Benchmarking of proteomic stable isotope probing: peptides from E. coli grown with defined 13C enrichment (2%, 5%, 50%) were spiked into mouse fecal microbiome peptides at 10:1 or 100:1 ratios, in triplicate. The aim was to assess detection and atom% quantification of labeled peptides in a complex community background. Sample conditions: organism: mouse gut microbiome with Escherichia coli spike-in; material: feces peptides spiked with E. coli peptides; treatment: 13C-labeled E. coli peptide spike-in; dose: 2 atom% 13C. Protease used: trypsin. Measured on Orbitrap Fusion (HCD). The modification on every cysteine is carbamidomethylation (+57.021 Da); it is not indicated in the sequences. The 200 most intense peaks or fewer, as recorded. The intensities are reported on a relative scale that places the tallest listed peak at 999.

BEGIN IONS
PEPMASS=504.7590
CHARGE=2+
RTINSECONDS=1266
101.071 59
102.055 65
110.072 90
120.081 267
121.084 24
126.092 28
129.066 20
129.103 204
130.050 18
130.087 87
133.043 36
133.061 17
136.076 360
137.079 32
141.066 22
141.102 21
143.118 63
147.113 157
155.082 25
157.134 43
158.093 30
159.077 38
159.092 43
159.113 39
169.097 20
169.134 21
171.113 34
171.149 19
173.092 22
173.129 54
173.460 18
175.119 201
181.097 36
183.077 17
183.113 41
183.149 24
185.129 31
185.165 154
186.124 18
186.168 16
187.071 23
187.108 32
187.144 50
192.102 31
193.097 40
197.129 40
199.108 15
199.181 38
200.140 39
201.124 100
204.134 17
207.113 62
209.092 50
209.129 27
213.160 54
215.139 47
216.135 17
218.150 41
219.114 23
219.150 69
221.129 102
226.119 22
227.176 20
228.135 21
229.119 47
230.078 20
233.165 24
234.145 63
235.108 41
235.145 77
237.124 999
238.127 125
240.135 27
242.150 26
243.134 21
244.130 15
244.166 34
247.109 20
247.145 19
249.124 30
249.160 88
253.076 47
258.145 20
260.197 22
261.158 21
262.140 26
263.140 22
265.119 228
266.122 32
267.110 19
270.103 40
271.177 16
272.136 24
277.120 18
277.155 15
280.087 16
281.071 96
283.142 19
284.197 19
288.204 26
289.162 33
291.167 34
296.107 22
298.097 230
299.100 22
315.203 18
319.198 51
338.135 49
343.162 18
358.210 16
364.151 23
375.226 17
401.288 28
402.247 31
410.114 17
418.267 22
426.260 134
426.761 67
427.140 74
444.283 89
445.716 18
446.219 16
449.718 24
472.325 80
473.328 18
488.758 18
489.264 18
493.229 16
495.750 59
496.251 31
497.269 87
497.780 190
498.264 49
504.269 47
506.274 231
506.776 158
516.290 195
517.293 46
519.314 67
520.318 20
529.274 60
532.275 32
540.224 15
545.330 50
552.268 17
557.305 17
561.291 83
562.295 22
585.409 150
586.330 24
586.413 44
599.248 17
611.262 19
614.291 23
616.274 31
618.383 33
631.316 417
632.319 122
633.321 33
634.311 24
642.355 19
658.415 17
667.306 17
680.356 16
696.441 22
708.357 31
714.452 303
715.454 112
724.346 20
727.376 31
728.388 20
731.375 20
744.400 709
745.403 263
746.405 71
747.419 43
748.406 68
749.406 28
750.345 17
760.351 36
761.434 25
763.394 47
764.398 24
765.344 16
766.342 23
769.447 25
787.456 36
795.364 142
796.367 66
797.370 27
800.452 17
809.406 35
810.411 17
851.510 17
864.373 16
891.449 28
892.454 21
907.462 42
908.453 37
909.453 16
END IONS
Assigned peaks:
imm. Y	136.076
imm. Y isotope	137.079
y1-NH3+	158.093
y1+	175.119
a2+	237.124
a2+ isotope	238.127
b2-H2O+	247.109
b2+	265.119
b2+ isotope	266.122
y2-NH3+	272.136
y2+	289.162
internal IDN	343.162
y3+	402.247
b4+	493.229
prec-H2O++	495.750
prec-H2O++ isotope	496.251
y4+	516.290
y4+ isotope	517.293
y5-NH3+	614.291
y5+	631.316
y5+ isotope	632.319
y5+ 2nd isotope	633.321
y6-NH3+	727.376
y6+	744.400
y6+ isotope	745.403
y6+ 2nd isotope	746.405
y7+	907.462
Best match: TYIDNLNR (99%)
Modified residues: none
Molecular formula: C43H69N13O15
Monoisotopic mass: 1007.5036 Da
Mass error: -0.2 ppm
Intensity explained: 35%
Measured neutral mass: 1007.503 Da